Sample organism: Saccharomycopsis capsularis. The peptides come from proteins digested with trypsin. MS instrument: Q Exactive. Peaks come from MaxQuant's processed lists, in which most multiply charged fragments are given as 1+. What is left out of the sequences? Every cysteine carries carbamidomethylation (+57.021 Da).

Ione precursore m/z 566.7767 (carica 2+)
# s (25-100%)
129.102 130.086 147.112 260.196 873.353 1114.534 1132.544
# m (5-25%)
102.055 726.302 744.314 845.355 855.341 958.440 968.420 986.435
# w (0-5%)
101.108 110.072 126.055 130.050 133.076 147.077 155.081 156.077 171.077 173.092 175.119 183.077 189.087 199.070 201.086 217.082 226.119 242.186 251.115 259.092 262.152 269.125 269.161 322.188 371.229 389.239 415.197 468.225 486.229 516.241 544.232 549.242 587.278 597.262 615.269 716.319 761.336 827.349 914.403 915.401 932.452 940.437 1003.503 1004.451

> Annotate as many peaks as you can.
147.112 (y1) | 260.196 (y2) | 389.239 (y3) | 1003.503 (y8) | 201.086 (b2) | 486.229 (b4) | 615.269 (b5) | 744.314 (b6) | 873.353 (b7) | 986.435 (b8) | 129.102 (y1-H2O) | 130.086 (y1-NH3) | 242.186 (y2-H2O) | 371.229 (y3-H2O) | 183.077 (b2-H2O) | 597.262 (b5-H2O) | 726.302 (b6-H2O) | 855.341 (b7-H2O) | 968.420 (b8-H2O) | 102.055 (a1) | 173.092 (a2) | 587.278 (a5) | 716.319 (a6) | 958.440 (a8) | 1132.544 (prec) | 259.092 (int EE) | 544.232 (int EREE) | 101.108 (imm K)

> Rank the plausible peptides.
* EAEREEELK - high, 99%

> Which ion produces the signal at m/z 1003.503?
The m/z 1003.503 peak is y8, meaning the last 8 residues (AEREEELK), charge 1+.

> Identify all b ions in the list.
b2, b4, b5, b6, b7 and b8.

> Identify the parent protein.
V-type proton ATPase subunit D (DASC09_036970, A0AAV5QNI3, Saccharomycopsis crataegensis), residues 220 to 228.